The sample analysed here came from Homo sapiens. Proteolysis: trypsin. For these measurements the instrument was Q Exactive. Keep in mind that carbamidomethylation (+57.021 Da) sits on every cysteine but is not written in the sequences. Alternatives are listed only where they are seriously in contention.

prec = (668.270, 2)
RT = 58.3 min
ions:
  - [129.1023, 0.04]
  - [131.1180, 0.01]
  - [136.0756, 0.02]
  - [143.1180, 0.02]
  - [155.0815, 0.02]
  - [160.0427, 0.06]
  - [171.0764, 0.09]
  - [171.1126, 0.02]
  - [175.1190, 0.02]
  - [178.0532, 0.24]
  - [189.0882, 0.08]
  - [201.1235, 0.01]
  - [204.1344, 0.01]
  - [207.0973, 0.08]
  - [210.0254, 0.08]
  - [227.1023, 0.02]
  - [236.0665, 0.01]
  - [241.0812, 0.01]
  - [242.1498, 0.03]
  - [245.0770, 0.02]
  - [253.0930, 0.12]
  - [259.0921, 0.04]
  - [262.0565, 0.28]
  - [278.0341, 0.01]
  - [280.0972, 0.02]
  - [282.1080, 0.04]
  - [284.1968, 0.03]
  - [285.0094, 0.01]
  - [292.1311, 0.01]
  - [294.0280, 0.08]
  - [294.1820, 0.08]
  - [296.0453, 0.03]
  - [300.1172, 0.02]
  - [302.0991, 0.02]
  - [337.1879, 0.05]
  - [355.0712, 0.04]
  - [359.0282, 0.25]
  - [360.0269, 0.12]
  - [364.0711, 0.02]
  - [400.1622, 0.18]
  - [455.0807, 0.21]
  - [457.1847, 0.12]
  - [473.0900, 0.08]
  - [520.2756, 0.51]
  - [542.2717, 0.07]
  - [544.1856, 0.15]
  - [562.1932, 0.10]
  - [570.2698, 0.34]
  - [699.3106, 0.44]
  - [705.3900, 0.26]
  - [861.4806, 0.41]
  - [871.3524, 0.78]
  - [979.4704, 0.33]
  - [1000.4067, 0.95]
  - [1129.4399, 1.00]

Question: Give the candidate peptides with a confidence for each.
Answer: DHFGLEGDEEST (99%)

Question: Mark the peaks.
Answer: y2 = 207.0973 | b2 = 253.0930 | b3 = 400.1622 | b4 = 457.1847 | b5 = 570.2698 | b6 = 699.3106 | b8 = 871.3524 | b9 = 1000.4067 | b10 = 1129.4399 | y2-H2O = 189.0882 | y5-H2O = 562.1932 | a5 = 542.2717 | internal-GL-CO = 143.1180 | internal-GL = 171.1126 | internal-EE-H2O = 241.0812 | internal-DE = 245.0770 | internal-EE = 259.0921 | internal-EGD = 302.0991

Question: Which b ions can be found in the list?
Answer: b2, b3, b4, b5, b6, b8, b9 and b10.

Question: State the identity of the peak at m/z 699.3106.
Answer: Identity of m/z 699.3106: b6 - the first 6 residues (DHFGLE), charge 1+.

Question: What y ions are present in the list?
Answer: y2.